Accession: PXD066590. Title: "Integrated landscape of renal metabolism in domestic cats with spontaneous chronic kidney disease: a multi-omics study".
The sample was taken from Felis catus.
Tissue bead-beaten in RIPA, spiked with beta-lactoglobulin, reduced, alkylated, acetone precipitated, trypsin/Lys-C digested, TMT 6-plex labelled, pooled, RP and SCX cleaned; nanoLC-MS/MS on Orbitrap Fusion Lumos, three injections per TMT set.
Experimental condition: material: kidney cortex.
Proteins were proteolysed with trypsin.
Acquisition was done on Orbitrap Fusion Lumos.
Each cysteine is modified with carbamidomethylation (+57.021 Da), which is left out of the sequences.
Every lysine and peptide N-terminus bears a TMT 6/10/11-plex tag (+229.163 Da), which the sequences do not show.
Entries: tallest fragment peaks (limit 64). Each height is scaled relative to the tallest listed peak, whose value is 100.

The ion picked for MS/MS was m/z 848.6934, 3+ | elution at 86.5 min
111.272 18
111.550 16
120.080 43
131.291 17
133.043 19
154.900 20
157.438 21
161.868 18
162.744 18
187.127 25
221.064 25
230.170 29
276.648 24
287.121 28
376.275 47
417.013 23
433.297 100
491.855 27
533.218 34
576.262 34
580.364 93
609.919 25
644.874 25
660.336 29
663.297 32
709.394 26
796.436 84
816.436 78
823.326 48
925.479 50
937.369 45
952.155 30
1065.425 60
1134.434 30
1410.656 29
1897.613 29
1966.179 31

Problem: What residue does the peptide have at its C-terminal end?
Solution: Lysine (K)

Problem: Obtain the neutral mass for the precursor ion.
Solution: Computed: 2543.058 Da. Method: (m/z − 1.00728) × 3.

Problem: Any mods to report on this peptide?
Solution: No modification to report.

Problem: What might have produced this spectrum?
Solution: GECSCNQCSCFESEFGK
Posterior probability: 0.99

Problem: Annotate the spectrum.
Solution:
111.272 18 none
111.550 16 none
120.080 43 imm(F)
131.291 17 none
133.043 19 imm(C(cam))
154.900 20 none
157.438 21 none
161.868 18 none
162.744 18 none
187.127 25 none
221.064 25 none
230.170 29 intact tag
276.648 24 none
287.121 28 none
376.275 47 y1
417.013 23 none
433.297 100 y2
491.855 27 none
533.218 34 none
576.262 34 b3
580.364 93 y3
609.919 25 none
644.874 25 none
660.336 29 none
663.297 32 b4
709.394 26 none
796.436 84 y5
816.436 78 none
823.326 48 b5
925.479 50 y6
937.369 45 b6
952.155 30 none
1065.425 60 b7
1134.434 30 none
1410.656 29 none
1897.613 29 none
1966.179 31 none

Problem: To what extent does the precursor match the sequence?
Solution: The theoretical m/z is 848.6936, which gives an error of -0.3 ppm.

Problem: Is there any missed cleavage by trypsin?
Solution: There are none.

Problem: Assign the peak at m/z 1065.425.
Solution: m/z: 1065.425 | Ion: b7 | Description: the first 7 residues (GECSCNQ), charge 1+